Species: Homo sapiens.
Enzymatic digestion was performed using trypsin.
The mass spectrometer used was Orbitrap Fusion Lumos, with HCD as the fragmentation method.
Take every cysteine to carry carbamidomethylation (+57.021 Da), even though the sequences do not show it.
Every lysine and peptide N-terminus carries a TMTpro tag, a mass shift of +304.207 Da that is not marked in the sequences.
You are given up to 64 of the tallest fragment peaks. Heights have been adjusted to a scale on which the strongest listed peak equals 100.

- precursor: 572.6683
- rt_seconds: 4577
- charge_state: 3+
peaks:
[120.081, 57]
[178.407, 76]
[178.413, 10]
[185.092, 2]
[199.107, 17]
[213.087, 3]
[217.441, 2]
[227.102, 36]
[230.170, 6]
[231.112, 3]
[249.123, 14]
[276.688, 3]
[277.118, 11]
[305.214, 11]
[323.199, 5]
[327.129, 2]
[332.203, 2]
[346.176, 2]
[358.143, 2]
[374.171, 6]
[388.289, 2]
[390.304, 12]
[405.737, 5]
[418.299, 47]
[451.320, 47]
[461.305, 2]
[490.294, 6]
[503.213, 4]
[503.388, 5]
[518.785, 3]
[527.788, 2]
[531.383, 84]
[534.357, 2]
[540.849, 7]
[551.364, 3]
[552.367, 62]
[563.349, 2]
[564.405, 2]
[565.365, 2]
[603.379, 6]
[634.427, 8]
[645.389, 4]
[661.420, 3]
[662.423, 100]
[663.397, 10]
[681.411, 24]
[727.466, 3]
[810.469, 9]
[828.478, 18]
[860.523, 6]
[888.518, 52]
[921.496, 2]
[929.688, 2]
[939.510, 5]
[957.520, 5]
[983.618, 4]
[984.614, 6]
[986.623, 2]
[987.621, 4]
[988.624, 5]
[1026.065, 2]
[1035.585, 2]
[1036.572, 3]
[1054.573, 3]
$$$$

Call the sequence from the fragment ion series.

For the precursor at m/z 572.6683 in charge state 3+, the neutral mass is 1714.983 Da.

y ions, from the C-terminus, starting at water plus a proton (19.018):
y1 451.320: +432.302 = K(+304.21)
y2 552.367: +101.047 = T
y3 681.411: +129.044 = E
y4 828.478: +147.067 = F
y5 957.520: +129.042 = E
y6 1054.573: +97.053 = P
What remains between the final y ion and the whole peptide (MH+)? 661.42 = a stretch that the mass alone does not identify

b ladder from the N-terminus, baseline proton = 1.007:
b1 418.299: +417.292 = L/I with the terminal +304.21
b2 531.383: +113.084 = L/I
b3 662.423: +131.040 = M
b5 888.518: +226.095 = a gap that could be E + P
b6 1035.585: +147.067 = F
Spacing between the final b ion and MH+ minus water: 662.39 = a stretch that the mass alone does not identify

IIMPEFETK matches; calculated mass 1714.982 Da. Caveat: nothing in these steps tells L from I.

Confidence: 99%
Fragment matches:
ion	m/z
b3	662.423
b2	531.383
y2	552.367
imm(F)	120.081
b5	888.518
y1	451.320
b1	418.299
internal-PE	227.102
y3	681.411
y4	828.478
internal-PE-CO	199.107
internal-EF-CO	249.123
a1	390.304
internal-EF	277.118
whole tag	305.214
y3-H2O	663.397
y4-H2O	810.469
a3	634.427
a5	860.523
internal-PEF	374.171
a2	503.388
y5	957.520
y4-H2O^2	405.737
y5-H2O	939.510
internal-PEFE	503.213
y6-H2O^2	518.785
y6	1054.573
y2^2	276.688
y6-H2O	1036.572
y2-H2O	534.357
internal-MPE	358.143
b6	1035.585
y6^2	527.788
y3-H2O^2	332.203